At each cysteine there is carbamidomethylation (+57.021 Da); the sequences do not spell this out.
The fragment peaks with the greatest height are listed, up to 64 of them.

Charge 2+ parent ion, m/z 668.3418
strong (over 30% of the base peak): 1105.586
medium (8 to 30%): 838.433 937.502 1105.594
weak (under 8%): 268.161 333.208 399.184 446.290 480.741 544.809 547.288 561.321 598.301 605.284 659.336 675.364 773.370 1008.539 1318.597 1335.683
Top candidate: TEPAVYNDIVSK (prob. 0.99)
Modifications: none
Formula: C59H94N14O21
Calculated monoisotopic mass: 1334.6718 Da
Precursor error: -2.1 ppm
Matched intensity: 85%
Protein: GTP pyrophosphokinase (SAMN05444388_10639, A0A1M5PTW2)
Location: 204-215
Specificity: one end was not made by the enzyme
Ion assignments:
ion	m/z
y3	333.208
y4	446.290
y5	561.321
y6	675.364
y7	838.433
y8	937.502
y9	1008.539
y10	1105.586
b4	399.184
parent-H2O^2+	659.336

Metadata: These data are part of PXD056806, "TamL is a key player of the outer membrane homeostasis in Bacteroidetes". The specimen is from Flavobacterium johnsoniae. The sample: medium: CYE medium. The proteins underwent trypsin digestion. Source instrument: timsTOF Pro.